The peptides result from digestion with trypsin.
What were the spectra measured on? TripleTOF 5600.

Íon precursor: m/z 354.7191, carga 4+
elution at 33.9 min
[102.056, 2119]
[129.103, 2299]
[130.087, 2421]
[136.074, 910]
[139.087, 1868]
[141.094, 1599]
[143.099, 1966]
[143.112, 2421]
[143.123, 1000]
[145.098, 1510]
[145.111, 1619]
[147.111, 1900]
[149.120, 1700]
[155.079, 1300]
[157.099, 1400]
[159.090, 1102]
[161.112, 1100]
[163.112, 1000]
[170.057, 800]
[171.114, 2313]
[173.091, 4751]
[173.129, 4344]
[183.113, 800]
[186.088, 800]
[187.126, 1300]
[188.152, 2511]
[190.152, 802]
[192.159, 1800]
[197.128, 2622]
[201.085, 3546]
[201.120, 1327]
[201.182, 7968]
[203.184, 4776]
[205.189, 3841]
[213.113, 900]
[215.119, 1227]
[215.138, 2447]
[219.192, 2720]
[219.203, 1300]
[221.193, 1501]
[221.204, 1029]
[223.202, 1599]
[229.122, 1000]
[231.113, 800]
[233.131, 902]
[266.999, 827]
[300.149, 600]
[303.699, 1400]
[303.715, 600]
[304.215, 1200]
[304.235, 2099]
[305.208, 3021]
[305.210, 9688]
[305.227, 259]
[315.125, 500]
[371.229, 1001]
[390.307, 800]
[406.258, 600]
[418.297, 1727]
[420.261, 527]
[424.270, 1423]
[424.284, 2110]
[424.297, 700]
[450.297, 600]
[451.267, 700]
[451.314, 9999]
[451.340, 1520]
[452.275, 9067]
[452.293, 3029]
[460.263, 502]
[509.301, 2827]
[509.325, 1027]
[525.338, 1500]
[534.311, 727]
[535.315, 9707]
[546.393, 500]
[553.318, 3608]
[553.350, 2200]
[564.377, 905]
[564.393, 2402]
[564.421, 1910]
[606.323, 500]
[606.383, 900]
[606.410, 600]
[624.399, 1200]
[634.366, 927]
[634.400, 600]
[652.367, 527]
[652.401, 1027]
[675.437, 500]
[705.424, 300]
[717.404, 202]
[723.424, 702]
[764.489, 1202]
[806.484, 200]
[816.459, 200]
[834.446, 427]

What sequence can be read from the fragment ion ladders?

From precursor m/z 354.7191 and charge 4+, the neutral mass comes to 1414.847 Da.

The y-ion series, read from the C-terminus, with a start of 19.018 (water plus a proton):
y1 451.314: +432.296 = K(+304.21)
y2 564.393: +113.079 = L/I
y4 764.489: +200.096 = a gap that fits A + E (order open)
Remaining mass between the last y ion and MH+: 651.37 = a gap of unknown composition

Beginning at a proton (1.007), read the b ions from the N-terminus:
b1 452.275: +451.268 = F with the terminal +304.21
b2 553.318: +101.043 = T
b3 652.401: +99.083 = V
b4 723.424: +71.023 = A
From the final b ion to the whole peptide (MH+ minus water): 674.42 = a gap of unknown composition

Between the cleavages of b 723.424 and y 564.393, by the precursor mass: 129.04 = E

The spectrum matches [iTRAQ8plex]-FTVAELK[iTRAQ8plex], whose calculated mass is 1414.865 Da. The mass differences alone cannot distinguish L from I.

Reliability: high
Fragment ions: {"300.149": "VAE internal", "305.208": "intact tag", "424.284": "a1", "451.314": "y1", "452.275": "b1", "525.338": "a2", "535.315": "b2-18", "553.318": "b2", "564.393": "y2", "624.399": "a3", "634.366": "b3-18", "652.401": "b3", "675.437": "y3-18", "705.424": "b4-18", "723.424": "b4", "764.489": "y4", "834.446": "b5-18"}